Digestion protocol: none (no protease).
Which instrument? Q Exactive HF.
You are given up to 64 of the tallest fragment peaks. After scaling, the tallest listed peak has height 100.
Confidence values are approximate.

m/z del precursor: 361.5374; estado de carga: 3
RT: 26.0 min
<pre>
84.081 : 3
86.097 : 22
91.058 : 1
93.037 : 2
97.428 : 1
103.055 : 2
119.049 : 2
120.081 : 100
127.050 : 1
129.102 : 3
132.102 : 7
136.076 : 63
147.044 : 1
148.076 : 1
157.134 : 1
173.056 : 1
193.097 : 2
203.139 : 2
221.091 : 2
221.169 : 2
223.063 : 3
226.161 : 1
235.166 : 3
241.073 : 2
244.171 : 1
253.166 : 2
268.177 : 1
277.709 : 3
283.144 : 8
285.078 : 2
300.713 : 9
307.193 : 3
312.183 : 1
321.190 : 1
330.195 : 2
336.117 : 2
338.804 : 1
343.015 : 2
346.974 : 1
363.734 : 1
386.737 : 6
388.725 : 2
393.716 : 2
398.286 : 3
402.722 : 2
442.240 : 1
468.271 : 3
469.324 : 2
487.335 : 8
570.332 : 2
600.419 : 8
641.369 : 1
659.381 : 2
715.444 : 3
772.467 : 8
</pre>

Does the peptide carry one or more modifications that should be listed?
No, there is none to report.

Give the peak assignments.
{"y1": 132.10, "y2": 203.14, "y4": 487.34, "y4^2": 244.17, "y5": 600.42, "y5^2": 300.71, "y6": 715.44, "y7": 772.47, "y7^2": 386.74, "y8^2": 468.27, "y4-H2O": 469.32, "a2": 283.14, "internal GD": 173.06, "internal YG-CO": 193.10, "internal YG": 221.09, "internal YGD": 336.12, "internal LRK": 398.29, "internal GDLR": 442.24, "imm(K-NH3)": 84.08, "imm(L/I)": 86.10, "imm(F)": 120.08, "imm(Y)": 136.08}

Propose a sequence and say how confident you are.
FYGDLRKAL
Certainty: high, 99%
Not ruled out: none

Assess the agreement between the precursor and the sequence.
By calculation the m/z is 361.5380, which means an error of -1.5 ppm.

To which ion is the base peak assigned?
The ion imm(F) accounts for m/z 120.081: the immonium ion of phenylalanine.

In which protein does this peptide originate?
StAR-related lipid transfer protein 4 (STARD4, Q96DR4), residues 197 to 205.